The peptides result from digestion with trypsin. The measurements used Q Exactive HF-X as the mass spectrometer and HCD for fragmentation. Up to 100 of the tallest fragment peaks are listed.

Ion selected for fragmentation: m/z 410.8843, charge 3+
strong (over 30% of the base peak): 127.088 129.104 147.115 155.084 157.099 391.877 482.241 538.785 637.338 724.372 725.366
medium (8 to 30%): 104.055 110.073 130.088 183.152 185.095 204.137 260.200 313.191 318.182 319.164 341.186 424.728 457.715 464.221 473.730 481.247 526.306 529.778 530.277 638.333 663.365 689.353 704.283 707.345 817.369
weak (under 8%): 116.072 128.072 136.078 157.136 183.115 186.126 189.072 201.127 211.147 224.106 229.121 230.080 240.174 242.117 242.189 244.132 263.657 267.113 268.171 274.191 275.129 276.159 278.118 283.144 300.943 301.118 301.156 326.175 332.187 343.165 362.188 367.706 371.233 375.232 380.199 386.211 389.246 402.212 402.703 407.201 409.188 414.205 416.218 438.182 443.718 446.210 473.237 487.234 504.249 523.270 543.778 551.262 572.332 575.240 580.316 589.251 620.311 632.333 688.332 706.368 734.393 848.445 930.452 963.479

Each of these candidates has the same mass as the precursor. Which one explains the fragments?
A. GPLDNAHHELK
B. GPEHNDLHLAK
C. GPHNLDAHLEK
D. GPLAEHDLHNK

(A)

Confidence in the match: 0.99
Peak assignments:
y1	147.115
y2	260.200
y3	389.246
y4	526.306
y4^2	263.657
y5	663.365
y5^2	332.187
y6^2	367.706
y7	848.445
y7^2	424.728
y8	963.479
y8^2	482.241
y9^2	538.785
y10^3	391.877
b2	155.084
b3	268.171
y1-H2O	129.104
y1-NH3	130.088
y2-H2O	242.189
y3-H2O	371.233
y7-NH3^2	416.218
y8-H2O^2	473.237
y8-NH3^2	473.730
y9-H2O^2	529.778
a2	127.088
a3	240.174
internal DNA	301.118
internal PLD	326.175
internal LDN	343.165
internal HEL-H2O	362.188
internal HEL	380.199
internal LDNA	414.205
internal DNAH	438.182
Imm-H	110.073
y9-H2O^2+i	530.277